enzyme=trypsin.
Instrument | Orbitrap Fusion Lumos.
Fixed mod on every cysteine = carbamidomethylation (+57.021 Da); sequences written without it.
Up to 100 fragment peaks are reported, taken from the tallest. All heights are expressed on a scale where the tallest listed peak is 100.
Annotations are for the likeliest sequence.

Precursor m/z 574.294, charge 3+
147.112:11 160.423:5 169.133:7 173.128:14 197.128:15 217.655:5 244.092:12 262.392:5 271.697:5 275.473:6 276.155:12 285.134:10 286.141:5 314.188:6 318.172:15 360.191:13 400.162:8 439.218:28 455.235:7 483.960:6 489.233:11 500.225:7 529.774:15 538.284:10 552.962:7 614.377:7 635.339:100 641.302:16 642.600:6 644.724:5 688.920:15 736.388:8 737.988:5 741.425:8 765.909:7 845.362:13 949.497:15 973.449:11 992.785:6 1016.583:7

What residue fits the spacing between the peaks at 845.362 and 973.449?
The match is lysine (K): gap 128.087, residue mass 128.095.

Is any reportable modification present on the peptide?
Yes. What should be reported: oxidation on M8.

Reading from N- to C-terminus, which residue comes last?
Lysine (K).

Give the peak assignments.
147.112 (y1) | 276.155 (y2) | 439.218 (y3) | 538.284 (y4) | 635.339 (y5) | 318.172 (y5++) | 244.092 (b3) | 641.302 (b6) | 845.362 (b8) | 973.449 (b9) | 552.962 (precursor-CH4SO+++) | 169.133 (int PV-CO) | 197.128 (int PV) | 285.134 (int FH) | 360.191 (int PVY) | 400.162 (int DFH) | 455.235 (int FHLG) | 489.233 (int PVYE)

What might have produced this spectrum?
GADFHLGM[+15.9949]KIPVYEK
Estimated confidence: 0.99

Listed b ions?
b3, b6, b8 and b9.

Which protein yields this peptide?
OmpA/MotB domain protein (Fjoh_2321, A5FHI0), residues 440 to 454.

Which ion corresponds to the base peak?
Peak m/z 635.339 -> y5: the last 5 residues (PVYEK), charge 1+.

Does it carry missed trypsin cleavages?
No cut occurred after K9, so the count is 1.